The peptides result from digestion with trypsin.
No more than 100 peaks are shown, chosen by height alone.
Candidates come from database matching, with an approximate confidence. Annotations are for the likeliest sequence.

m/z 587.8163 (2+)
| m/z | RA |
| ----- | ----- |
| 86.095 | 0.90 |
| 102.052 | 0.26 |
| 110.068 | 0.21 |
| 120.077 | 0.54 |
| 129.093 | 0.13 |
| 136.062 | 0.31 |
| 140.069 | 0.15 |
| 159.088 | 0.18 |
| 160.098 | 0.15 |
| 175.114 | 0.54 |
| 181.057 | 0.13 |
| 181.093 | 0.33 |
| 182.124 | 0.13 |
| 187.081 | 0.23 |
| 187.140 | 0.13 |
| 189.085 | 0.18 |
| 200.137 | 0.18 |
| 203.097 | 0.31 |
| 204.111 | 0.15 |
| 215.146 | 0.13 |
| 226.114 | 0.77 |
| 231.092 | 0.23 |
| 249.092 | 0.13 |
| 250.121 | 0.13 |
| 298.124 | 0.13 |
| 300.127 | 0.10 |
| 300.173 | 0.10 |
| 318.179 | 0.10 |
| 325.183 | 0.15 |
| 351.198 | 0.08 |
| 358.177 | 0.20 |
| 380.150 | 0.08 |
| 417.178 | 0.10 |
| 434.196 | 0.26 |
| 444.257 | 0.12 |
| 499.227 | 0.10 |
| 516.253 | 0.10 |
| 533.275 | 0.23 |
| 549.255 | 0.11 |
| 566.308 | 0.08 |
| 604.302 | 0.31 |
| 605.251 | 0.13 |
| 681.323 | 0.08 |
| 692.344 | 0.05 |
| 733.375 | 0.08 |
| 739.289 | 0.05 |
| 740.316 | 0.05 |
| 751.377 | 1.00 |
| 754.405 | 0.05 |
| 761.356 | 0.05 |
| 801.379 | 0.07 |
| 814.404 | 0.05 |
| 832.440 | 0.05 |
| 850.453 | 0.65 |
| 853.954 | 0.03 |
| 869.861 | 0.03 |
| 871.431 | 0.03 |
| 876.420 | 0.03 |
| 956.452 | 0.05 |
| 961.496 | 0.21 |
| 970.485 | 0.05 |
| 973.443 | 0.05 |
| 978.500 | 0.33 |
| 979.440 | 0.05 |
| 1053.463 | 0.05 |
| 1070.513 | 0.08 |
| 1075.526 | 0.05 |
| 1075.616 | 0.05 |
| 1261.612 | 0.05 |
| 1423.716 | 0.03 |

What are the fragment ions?
175.114 = y1; 434.196 = y4; 533.275 = y5; 604.302 = y6; 751.377 = y7; 850.453 = y8; 978.500 = y9; 1075.526 = y10; 325.183 = b3; 417.178 = y4-17; 516.253 = y5-17; 733.375 = y7-18; 832.440 = y8-18; 961.496 = y9-17; 318.179 = VFA internal

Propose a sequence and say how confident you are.
1. VPQVFAVGSDR	99%